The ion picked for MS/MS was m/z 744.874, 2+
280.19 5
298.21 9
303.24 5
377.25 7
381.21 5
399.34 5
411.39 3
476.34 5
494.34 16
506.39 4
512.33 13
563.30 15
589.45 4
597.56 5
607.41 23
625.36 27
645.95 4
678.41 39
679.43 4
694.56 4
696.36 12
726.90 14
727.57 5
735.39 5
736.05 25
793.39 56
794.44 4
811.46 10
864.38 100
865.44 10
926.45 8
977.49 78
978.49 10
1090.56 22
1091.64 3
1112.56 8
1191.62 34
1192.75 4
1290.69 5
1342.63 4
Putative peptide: TPVTLLADDGETEK [99%]
Modifications: none | Formula: C63H105N15O26 | Explained intensity: 94% | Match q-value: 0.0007 | Neutral mass: 1487.733 Da | Order not shown by the fragments: T12-E13
Labelled peaks: 280.19 (b3-H2O), 298.21 (b3), 377.25 (y3), 381.21 (b4-H2O), 399.34 (b4), 494.34 (b5-H2O), 506.39 (y4), 512.33 (b5), 563.30 (y5), 597.56 (a6), 607.41 (b6-H2O), 625.36 (b6), 645.95 (y12 2+), 678.41 (y6), 679.43 (y6 13C), 694.56 (y13 2+), 696.36 (b7), 736.05 (p-H2O 2+), 793.39 (y7), 794.44 (y7 13C), 811.46 (b8), 864.38 (y8), 865.44 (y8 13C), 926.45 (b9), 977.49 (y9), 978.49 (y9 13C), 1090.56 (y10), 1091.64 (y10 13C), 1112.56 (b11), 1191.62 (y11), 1192.75 (y11 13C), 1290.69 (y12), 1342.63 (b13)

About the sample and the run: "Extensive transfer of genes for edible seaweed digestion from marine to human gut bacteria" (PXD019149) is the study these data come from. Taxon: Bacteroides thetaiotaomicron. Sample conditions: strain: 3731. The protease used was trypsin. Instrument and fragmentation method: LTQ Orbitrap Classic, CID. Expect fragment mass errors of up to 0.5 m/z.